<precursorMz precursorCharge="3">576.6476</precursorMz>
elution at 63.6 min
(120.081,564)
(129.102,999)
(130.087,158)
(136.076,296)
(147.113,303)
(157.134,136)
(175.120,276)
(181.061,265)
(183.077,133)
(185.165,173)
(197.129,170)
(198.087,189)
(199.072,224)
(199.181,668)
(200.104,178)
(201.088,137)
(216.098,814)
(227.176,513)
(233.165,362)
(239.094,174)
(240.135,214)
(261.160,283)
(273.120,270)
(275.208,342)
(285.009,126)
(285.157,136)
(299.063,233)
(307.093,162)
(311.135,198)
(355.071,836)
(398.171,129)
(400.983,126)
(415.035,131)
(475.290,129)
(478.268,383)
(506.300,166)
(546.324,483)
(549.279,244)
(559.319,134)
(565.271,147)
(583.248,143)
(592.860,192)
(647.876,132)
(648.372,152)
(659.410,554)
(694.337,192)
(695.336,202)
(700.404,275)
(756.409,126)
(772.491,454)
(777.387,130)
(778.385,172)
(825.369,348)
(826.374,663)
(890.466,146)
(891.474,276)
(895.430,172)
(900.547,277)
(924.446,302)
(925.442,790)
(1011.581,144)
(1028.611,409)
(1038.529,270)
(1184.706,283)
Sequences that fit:
1) [Acetyl]-ASQSQGVQQLLAAEKK | 0.99
Elemental formula: C73H126N22O26 | Precursor error: -0.2 ppm | Explained intensity: 36% | Backbone bonds with an ion: 11 of 15
Ion assignments: y(1) 147.113, y(2) 275.208, y(4) 475.290, y(5) 546.324, y(6) 659.410, y(7) 772.491, y(8) 900.547, y(9) 1028.611, y(11) 1184.706, y(11)++ 592.860, y(13)++ 700.404, b(2) 201.088, y(1)-H2O 129.102, y(1)-NH3 130.087, y(9)-NH3 1011.581, y(9)-NH3++ 506.300, y(12)-H2O++ 647.876, y(12)-NH3++ 648.372, b(2)-H2O 183.077, b(3)-H2O 311.135, b(4)-H2O 398.171, b(6)-H2O 583.248, SQG internal 273.120, QGV internal 285.157

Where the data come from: The digest was prepared with trypsin. For these measurements the instrument was Q Exactive HF.